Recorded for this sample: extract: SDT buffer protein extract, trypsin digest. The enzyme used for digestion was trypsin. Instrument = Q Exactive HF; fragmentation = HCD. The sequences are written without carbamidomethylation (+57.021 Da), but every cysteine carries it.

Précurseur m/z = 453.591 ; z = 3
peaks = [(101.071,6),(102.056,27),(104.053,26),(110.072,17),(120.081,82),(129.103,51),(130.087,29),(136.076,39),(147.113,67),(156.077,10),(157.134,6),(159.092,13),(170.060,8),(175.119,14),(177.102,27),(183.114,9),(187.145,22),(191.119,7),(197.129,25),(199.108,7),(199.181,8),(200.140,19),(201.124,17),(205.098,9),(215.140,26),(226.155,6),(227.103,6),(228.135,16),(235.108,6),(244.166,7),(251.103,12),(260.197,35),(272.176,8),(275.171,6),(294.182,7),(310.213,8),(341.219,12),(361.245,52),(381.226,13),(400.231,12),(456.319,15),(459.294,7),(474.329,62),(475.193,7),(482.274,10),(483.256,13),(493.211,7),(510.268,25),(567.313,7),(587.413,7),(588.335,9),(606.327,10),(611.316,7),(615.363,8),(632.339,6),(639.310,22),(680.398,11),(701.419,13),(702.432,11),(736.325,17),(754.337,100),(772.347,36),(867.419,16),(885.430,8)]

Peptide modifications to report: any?
None.

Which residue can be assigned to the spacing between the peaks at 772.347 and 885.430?
Spacing 113.083 -> leucine or isoleucine (L/I), residue mass 113.084.

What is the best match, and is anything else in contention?
ELREEDILTLK (almost certain)

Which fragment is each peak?
m/z 102.056: a1+
m/z 129.103: y1-H2O+
m/z 130.087: y1-NH3+
m/z 147.113: y1+
m/z 191.119: b3-H2O++
m/z 215.140: a2+
m/z 260.197: y2+
m/z 361.245: y3+
m/z 381.226: b3-H2O+
m/z 456.319: y4-H2O+
m/z 474.329: y4+
m/z 510.268: b4-H2O+
m/z 587.413: y5+
m/z 615.363: y10++
m/z 639.310: b5-H2O+
m/z 754.337: b6-H2O+
m/z 772.347: b6+
m/z 867.419: b7-H2O+
m/z 885.430: b7+

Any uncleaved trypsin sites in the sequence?
Total missed: 1 (after R3).

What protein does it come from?
Uncharacterized protein LOC116304714 (LOC116304714, A0A6P8ITV1, Actinia tenebrosa), residues 408 to 418.